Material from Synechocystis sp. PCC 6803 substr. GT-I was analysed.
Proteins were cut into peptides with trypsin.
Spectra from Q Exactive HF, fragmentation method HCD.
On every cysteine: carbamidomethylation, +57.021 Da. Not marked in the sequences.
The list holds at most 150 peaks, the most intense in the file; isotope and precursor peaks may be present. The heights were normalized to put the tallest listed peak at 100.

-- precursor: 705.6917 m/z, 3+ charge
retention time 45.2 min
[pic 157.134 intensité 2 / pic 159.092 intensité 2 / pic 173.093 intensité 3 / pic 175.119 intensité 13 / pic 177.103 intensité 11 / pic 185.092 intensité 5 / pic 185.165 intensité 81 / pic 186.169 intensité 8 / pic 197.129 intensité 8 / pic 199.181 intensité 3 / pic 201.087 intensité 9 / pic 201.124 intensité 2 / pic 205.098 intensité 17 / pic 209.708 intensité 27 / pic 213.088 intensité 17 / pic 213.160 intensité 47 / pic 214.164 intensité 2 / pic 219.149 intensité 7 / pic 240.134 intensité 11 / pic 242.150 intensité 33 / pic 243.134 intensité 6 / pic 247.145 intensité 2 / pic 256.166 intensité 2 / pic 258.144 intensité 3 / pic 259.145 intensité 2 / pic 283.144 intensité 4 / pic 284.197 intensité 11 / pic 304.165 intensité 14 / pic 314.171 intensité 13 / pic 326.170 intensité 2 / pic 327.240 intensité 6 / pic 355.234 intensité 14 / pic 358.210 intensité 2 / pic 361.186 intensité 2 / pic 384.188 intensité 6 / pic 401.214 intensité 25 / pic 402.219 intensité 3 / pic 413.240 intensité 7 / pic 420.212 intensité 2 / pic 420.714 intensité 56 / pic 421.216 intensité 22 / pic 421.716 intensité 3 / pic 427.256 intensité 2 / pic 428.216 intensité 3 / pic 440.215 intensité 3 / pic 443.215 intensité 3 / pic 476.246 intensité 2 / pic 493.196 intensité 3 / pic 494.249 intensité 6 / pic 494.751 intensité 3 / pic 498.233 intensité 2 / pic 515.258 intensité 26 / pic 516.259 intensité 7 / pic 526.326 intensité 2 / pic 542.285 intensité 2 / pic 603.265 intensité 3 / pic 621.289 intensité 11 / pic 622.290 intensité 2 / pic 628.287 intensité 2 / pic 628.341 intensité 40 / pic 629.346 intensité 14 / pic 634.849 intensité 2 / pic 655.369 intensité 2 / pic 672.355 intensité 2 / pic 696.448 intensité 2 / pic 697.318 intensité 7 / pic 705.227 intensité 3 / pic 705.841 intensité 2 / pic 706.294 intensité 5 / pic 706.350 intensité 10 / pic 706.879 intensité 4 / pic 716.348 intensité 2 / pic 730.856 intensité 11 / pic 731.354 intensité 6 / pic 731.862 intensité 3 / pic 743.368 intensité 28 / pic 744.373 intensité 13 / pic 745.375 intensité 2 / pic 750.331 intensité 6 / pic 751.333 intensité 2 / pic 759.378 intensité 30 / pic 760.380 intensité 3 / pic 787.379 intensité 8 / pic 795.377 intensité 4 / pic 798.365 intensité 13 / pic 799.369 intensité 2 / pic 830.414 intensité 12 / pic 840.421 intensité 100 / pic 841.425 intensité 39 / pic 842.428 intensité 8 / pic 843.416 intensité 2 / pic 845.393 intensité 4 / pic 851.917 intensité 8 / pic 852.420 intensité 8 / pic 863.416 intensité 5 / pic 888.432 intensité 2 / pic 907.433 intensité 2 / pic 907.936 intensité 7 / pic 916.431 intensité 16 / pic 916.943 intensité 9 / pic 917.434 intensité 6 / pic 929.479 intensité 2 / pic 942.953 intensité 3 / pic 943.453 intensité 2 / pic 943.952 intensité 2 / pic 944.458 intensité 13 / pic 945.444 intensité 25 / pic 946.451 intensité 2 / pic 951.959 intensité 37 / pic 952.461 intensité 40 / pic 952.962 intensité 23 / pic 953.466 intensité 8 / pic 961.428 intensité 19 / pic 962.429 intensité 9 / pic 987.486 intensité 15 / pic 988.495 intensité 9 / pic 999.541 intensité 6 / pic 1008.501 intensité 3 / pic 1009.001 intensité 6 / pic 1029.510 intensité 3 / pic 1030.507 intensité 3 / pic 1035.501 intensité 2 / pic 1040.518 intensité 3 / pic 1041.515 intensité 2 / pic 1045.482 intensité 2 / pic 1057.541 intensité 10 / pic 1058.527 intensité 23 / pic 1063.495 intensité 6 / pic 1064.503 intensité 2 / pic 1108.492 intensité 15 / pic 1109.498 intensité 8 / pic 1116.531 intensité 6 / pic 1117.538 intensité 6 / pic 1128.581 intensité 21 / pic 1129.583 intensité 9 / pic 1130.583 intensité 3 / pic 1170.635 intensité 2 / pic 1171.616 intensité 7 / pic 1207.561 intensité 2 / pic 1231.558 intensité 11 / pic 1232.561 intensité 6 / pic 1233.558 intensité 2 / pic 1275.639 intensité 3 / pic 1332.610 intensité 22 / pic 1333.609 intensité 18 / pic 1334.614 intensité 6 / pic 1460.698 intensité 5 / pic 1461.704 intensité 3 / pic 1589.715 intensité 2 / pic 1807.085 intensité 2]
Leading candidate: VLAELEKTDEFPDINPER (almost certain)
Mods: none
Error: +0.1 ppm
Share of listed intensity explained: 68%
Cleavages seen: 17 of 17
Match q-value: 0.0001
Protein match: Low-affinity Na(+)/H(+) antiporter NhaS1 (nhaS1, P73863)
Observed mass: 2114.053 Da
Stretches of unproven order: none
Ion assignments:
int(AE-CO) 173.093
y(1) 175.119
int(PD-CO) 185.092
a(2) 185.165
a(2) iso1 186.169
int(AE) 201.087
int(PD) 213.088
b(2) 213.160
b(2) iso1 214.164
int(EK-H2O) 240.134
int(EL) 243.134
int(EK) 258.144
b(3) 284.197
y(2) 304.165
int(LAE) 314.171
int(PDI) 326.170
y(3)-NH3 384.188
y(3) 401.214
y(3) iso1 402.219
b(4) 413.240
y(7)^2 420.714
y(7)^2 iso1 421.216
y(7)^2 iso2 421.716
int(LAEL) 427.256
int(PDIN) 440.215
int(AELE) 443.215
int(TDEF) 493.196
y(8)^2 494.249
y(8)^2 iso1 494.751
y(4)-NH3 498.233
y(4) 515.258
y(4) iso1 516.259
b(5) 526.326
y(5) 628.341
y(5) iso1 629.346
b(6) 655.369
y(12)^2 730.856
y(12)^2 iso1 731.354
y(12)^2 iso2 731.862
y(6) 743.368
y(6) iso1 744.373
y(6) iso2 745.375
y(13)^2 795.377
y(7) 840.421
y(7) iso1 841.425
y(7) iso2 842.428
y(14)^2 851.917
y(14)^2 iso1 852.420
y(15)-H2O^2 907.433
y(15)-NH3^2 907.936
y(15)^2 916.431
y(16)-H2O^2 942.953
y(16)-H2O^2 iso1 943.453
y(16)-H2O^2 iso2 943.952
y(16)^2 951.959
y(16)^2 iso1 952.461
y(16)^2 iso2 952.962
y(16)^2 iso3 953.466
y(8) 987.486
y(8) iso1 988.495
b(9) 999.541
y(17)^2 1008.501
y(17)^2 iso1 1009.001
y(9) 1116.531
y(9) iso1 1117.538
b(10) 1128.581
b(10) iso1 1129.583
b(10) iso2 1130.583
y(10) 1231.558
y(10) iso1 1232.561
y(10) iso2 1233.558
b(11) 1275.639
y(11) 1332.610
y(11) iso1 1333.609
y(11) iso2 1334.614
y(12) 1460.698
y(12) iso1 1461.704
Probable second peptide in the scan: AAVILNAPWGANSK, 2+, precursor 706.39. Ions: b(3) 242.150, b(4) 355.234, y(5) 476.246, y(7) 759.378, y(8) 830.414, y(9) 944.458, y(10) 1057.541, y(11) 1170.635